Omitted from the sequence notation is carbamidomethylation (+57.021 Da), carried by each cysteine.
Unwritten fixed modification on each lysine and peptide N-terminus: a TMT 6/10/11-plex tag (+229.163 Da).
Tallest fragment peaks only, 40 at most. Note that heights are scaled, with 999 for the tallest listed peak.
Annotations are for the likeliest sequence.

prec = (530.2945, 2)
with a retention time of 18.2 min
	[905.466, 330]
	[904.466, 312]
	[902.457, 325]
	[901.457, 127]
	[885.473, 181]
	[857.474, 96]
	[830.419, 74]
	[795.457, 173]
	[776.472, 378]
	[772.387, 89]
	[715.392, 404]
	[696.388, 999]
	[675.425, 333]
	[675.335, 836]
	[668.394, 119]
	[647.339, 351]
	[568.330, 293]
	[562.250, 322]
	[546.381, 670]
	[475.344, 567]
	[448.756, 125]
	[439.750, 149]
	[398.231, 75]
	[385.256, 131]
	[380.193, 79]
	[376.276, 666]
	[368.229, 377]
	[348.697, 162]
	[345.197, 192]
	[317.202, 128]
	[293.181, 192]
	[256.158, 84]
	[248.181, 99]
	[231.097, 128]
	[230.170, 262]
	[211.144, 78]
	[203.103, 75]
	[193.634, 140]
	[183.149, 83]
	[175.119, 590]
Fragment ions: [(675.335, "b4"), (175.119, "y1"), (715.392, "y6"), (368.229, "y3-NH3"), (647.339, "a4"), (562.250, "b3"), (230.170, "tag ion"), (345.197, "b1"), (885.473, "b6"), (385.256, "y3"), (317.202, "a1"), (857.474, "a6"), (772.387, "b5")]
Peptide call: DCGIPLR
Conf.: 98%
Precursor mass error: -0.1 ppm
Cleavages seen: 5 of 6
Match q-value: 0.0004
Taxon: Homo sapiens
Measured neutral mass: 1058.574 Da

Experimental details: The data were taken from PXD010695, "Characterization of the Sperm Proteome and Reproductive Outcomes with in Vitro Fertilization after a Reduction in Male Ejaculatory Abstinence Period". Species sampled: Homo sapiens. Experimental condition: material: sperm from semen; clinical group: normal. Digested with trypsin. Tandem mass spectra were obtained on Orbitrap Fusion by means of HCD fragmentation.